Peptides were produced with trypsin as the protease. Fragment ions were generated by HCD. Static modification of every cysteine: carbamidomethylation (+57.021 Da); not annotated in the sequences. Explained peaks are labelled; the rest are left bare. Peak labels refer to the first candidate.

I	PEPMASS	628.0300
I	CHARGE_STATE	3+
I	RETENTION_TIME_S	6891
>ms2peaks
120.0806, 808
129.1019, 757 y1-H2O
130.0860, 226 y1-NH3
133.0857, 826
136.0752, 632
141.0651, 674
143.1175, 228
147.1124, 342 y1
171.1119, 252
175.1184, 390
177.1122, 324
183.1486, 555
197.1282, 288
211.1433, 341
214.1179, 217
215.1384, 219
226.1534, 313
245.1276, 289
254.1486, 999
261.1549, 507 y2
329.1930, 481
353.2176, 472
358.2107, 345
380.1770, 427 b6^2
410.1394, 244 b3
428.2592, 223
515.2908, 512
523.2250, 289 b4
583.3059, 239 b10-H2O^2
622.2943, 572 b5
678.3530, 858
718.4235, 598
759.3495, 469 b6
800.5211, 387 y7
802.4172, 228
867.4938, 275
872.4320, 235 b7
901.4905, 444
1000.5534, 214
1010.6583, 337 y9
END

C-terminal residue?
K, that is, lysine.

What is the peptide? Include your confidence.
[Carbamyl]-DNHLVHLPLTLILVNK
Assignment confidence: 99%
Runners-up: none